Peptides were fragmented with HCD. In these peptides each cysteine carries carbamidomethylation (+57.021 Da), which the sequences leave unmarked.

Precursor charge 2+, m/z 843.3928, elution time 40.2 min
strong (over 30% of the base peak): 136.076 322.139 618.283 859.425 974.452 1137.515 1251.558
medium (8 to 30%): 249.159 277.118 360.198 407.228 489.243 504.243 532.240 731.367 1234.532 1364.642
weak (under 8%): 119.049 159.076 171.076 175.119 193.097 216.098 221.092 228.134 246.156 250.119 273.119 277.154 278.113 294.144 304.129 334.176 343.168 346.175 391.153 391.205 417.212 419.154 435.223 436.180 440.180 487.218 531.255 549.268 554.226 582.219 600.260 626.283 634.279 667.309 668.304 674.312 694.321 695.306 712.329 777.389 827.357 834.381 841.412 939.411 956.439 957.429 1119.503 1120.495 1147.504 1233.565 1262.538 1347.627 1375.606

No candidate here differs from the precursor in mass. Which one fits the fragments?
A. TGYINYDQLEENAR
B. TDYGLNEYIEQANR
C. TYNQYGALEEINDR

Answer: A, TGYINYDQLEENAR. Matches among the b and y ions: 18 for A, 2 for B and 1 for C.

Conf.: 99%
Peak annotations:
* 1251.558 = y10
* 136.076 = imm. Y
* 322.139 = b3
* 974.452 = y8
* 1137.515 = y9
* 859.425 = y7
* 618.283 = y5
* 731.367 = y6
* 489.243 = y4
* 1364.642 = y11
* 532.240 = b5-NH3
* 360.198 = y3
* 249.159 = int YI-CO
* 1234.532 = y10-NH3
* 407.228 = a4
* 228.134 = int IN
* 175.119 = y1
* 841.412 = y7-H2O
* 435.223 = b4
* 695.306 = b6-NH3
* 549.268 = b5
* 246.156 = y2
* 712.329 = b6
* 957.429 = y8-NH3
* 278.113 = int NY
* 159.076 = b2
* 250.119 = int NY-CO
* 277.154 = int YI
* 1347.627 = y11-NH3
* 304.129 = b3-H2O
* 531.255 = b5-H2O
* 1120.495 = y9-NH3
* 834.381 = parent-H2O++
* 956.439 = y8-H2O
* 827.357 = b7
* 626.283 = y10++
* 417.212 = b4-H2O
* 694.321 = b6-H2O
* 334.176 = int GYI
* 221.092 = int GY
* 1119.503 = y9-H2O
* 343.168 = y3-NH3
* 193.097 = int GY-CO
* 674.312 = y11-NH3++
* 294.144 = a3